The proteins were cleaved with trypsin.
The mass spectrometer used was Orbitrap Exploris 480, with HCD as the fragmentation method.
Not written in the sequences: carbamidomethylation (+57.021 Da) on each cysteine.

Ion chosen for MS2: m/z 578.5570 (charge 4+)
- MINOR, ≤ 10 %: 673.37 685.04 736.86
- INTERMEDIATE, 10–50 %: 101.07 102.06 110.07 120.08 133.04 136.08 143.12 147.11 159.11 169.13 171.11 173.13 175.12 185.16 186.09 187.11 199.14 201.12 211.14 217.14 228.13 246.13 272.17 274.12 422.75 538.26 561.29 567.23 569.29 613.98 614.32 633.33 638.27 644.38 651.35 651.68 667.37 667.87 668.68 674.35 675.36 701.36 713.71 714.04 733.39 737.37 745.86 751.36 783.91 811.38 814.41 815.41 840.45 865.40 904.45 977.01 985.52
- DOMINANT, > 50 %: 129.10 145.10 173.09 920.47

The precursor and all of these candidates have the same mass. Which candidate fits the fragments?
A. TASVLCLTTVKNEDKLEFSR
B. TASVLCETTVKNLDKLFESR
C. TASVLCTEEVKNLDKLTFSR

Candidate A, TASVLCLTTVKNEDKLEFSR. Tally of matched b and y ions: 13 for A, 11 for B and 8 for C.

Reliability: 0.99
Peak identities: immonium E (102.06) | immonium F (120.08) | immonium C(cam) (133.04) | a2 (145.10) | b2 (173.09) | y1 (175.12) | y4 (538.26) | y15^3+ (613.98) | y15^3+ isotope (614.32) | y10^2+ (633.33) | y5 (651.35) | y16^3+ (651.68) | y11-NH3^2+ (674.35) | y18^3+ (713.71) | y18^3+ isotope (714.04) | y12^2+ (733.39) | y13^2+ (783.91) | y14^2+ (840.45) | y15^2+ (920.47) | y16^2+ (977.01)